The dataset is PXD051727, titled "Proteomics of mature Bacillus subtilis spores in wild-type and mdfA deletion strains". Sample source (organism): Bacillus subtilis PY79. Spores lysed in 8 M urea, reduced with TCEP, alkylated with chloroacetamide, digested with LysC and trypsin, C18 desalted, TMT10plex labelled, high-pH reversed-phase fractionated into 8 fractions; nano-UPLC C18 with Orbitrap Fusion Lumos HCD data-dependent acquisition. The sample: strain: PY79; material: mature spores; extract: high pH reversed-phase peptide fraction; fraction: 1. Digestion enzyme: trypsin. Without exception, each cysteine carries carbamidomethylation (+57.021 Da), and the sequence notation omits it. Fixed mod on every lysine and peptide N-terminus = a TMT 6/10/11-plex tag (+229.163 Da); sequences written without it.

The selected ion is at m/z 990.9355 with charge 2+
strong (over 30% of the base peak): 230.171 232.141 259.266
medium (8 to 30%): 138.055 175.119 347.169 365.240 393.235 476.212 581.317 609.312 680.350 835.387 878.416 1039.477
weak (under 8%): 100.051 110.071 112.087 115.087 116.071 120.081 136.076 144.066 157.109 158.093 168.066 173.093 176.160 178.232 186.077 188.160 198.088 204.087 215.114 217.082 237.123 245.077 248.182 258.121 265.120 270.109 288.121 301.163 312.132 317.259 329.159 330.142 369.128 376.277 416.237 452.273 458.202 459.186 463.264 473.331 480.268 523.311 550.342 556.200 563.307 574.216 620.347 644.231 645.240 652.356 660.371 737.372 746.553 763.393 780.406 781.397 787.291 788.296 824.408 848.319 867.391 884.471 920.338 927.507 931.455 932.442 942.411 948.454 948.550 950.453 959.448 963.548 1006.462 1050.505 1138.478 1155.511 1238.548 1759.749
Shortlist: {"YSEAM[Oxidation]N[Deamidated]ATYLDEN[Deamidated]GR": "99%"}
Monoisotopic mass: 1979.8621 Da
Intensity explained: 53%
Backbone bonds with an ion: 10 of 14
Order not fixed by the main ion series: M5-N6, A7-T8, Y9-D11
Interpreted peaks:
ion	m/z
Imm-R-NH3	112.09
Imm-Y	136.08
y1-H2O	157.11
y1-NH3	158.09
y1	175.12
y2-NH3	215.11
whole tag	230.17
y2	232.14
SEA-H2O internal	270.11
SEA internal	288.12
y3-H2O	329.16
y3-NH3	330.14
y3	347.17
a1	365.24
b1	393.24
a2	452.27
y4-H2O	458.20
y4-NH3	459.19
y4	476.21
b2	480.27
y5-NH3	574.22
a3	581.32
b3	609.31
a4	652.36
b4	680.35
y7	867.39
b6-CH4SO	878.42
b6	942.41
y9	1039.48
b8-CH4SO	1050.51